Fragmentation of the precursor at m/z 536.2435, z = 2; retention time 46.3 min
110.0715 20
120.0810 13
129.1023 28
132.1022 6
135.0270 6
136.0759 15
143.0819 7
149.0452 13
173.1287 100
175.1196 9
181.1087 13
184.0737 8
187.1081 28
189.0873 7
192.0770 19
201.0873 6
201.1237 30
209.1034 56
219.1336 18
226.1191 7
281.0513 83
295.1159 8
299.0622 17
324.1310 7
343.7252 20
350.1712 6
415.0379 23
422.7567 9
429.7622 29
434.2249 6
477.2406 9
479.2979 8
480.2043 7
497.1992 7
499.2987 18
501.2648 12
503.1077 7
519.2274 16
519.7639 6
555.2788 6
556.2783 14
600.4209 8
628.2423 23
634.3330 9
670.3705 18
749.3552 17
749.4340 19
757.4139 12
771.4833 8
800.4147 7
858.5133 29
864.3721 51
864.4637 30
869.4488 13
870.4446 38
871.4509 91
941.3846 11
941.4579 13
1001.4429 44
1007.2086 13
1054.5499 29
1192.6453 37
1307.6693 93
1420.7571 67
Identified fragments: 132.10 -> y1, 219.13 -> y2, 497.20 -> b4, 628.24 -> b5, 201.12 -> y2-H2O, 110.07 -> Imm-H
Peptide: THEEMPQSI, 90%
Modifications: none | Chemical formula: C44H70N12O17S | Calculated monoisotopic mass: 1070.4703 Da | Share of listed intensity explained: 7% | Bond coverage: 4 of 8 | Protein: Large ribosomal subunit protein uL4m (MRPL4, Q9BYD3) | Residues: 222-230

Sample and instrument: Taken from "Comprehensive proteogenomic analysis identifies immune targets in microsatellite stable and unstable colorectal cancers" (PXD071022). Source species: Homo sapiens. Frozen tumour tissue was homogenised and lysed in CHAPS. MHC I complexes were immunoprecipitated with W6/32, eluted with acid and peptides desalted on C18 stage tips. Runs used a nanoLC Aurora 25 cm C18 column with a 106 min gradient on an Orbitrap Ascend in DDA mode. Sample details: material: primary tumor tissue (colon); clinical group: colorectal adenocarcinoma; extract: HLA class I peptides (W6/32 immunoprecipitation). No protease was used to prepare these peptides. Which instrument? Orbitrap Ascend.